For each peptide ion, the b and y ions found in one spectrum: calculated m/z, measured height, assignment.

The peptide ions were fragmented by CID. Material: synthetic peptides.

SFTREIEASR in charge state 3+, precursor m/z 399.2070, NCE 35
481.257 (1000) "y8(2+)"
462.231 (220) "y4"
333.188 (150) "y3"
235.108 (130) "b2"
367.695 (90) "b6(2+)"
432.217 (60) "b7(2+)"
262.151 (30) "y2"
430.733 (30) "y7(2+)"
554.791 (30) "y9(2+)"
175.119 (20) "y1"
288.161 (20) "y5(2+)"
621.299 (20) "b5"
311.153 (10) "b5(2+)"
467.735 (10) "b8(2+)"
734.383 (10) "b6"

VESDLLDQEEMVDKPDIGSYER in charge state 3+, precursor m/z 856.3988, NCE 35
1170.039 (1000) "y20(2+)"
955.925 (530) "y16(2+)"
1012.467 (450) "y17(2+)"
839.389 (170) "y7"
1069.010 (150) "y18(2+)"
834.383 (140) "y14(2+)"
898.412 (120) "y15(2+)"
1126.523 (120) "y19(2+)"
936.442 (90) "y8"
639.820 (80) "y11(2+)"
705.340 (70) "y12(2+)"
1234.560 (70) "y21(2+)"
532.772 (60) "y9(2+)"
590.286 (60) "y10(2+)"
657.345 (60) "b6"
724.362 (60) "y6"
769.861 (60) "y13(2+)"
544.261 (50) "b5"
611.278 (40) "y5"
772.372 (40) "b7"
900.431 (40) "b8"
816.377 (30) "b14(2+)"
1064.537 (30) "y9"
316.150 (20) "b3"
431.177 (20) "b4"
468.725 (20) "y8(2+)"
1158.516 (20) "b10"
1197.039 (20) "b21(2+)"
1503.652 (20) "b13"
554.257 (10) "y4"
1029.474 (10) "b9"
1179.564 (10) "y10"
1388.625 (10) "b12"

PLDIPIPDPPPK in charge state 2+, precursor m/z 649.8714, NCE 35
861.472 (1000) "b8"
438.271 (910) "y4"
860.488 (330) "y8"
439.255 (320) "b4"
326.171 (100) "b3"
341.218 (40) "y3"
1088.599 (30) "y10"
244.166 (20) "y2"
536.308 (20) "b5"
1152.630 (20) "b11"
211.144 (10) "b2"
763.435 (10) "y7"
973.572 (10) "y9"

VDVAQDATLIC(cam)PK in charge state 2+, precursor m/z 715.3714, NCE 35
404.196 (1000) "y3"
1026.547 (750) "b10"
917.476 (400) "y8"
517.280 (330) "y4"
1045.535 (310) "y9"
731.412 (260) "y6"
1116.572 (230) "y10"
630.364 (210) "y5"
802.449 (200) "y7"
913.463 (190) "b9"
1186.577 (180) "b11"
699.331 (130) "b7"
513.267 (110) "b5"
628.294 (100) "b6"
244.166 (90) "y2"
608.324 (90) "y11(2+)"
314.171 (80) "b3"
385.208 (70) "b4"
800.378 (60) "b8"
1215.640 (30) "y11"
523.271 (20) "y9(2+)"
558.790 (20) "y10(2+)"
665.837 (20) "y12(2+)"

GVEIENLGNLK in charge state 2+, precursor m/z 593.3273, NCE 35
787.431 (1000) "y7"
431.261 (880) "y4"
900.515 (620) "y8"
658.388 (560) "y6"
374.240 (420) "y3"
515.282 (420) "y9(2+)"
755.393 (370) "b7"
528.266 (350) "b5"
286.140 (340) "b3"
1029.557 (300) "y9"
399.224 (260) "b4"
812.415 (250) "b8"
544.345 (240) "y5"
926.458 (240) "b9"
1039.542 (220) "b10"
260.197 (190) "y2"
642.309 (120) "b6"
564.817 (50) "y10(2+)"
450.761 (20) "y8(2+)"
394.219 (10) "y7(2+)"

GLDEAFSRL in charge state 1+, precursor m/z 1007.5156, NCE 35
722.383 (1000) "y6"
593.341 (260) "y5"
876.421 (180) "b8"
837.410 (50) "y7"
486.219 (20) "b5"
633.288 (20) "b6"
522.303 (10) "y4"
720.320 (10) "b7"

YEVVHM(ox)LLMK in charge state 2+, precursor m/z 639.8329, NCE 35
788.416 (1000) "y6"
293.113 (639) "b2"
493.780 (583) "y8(2+)"
887.484 (583) "y7"
392.182 (500) "b3"
986.553 (472) "y8"
1001.512 (361) "b8"
558.301 (278) "y9(2+)"
628.309 (278) "b5"
1132.553 (278) "b9"
651.357 (222) "y5"
888.428 (222) "b7"
394.712 (194) "y6(2+)"
278.153 (167) "y2"
504.321 (167) "y4"
391.237 (139) "y3"
444.718 (139) "b7(2+)"
491.250 (139) "b4"
501.260 (139) "b8(2+)"
566.780 (139) "b9(2+)"
326.182 (56) "y5(2+)"
775.344 (56) "b6"
1115.595 (56) "y9"
388.176 (28) "b6(2+)"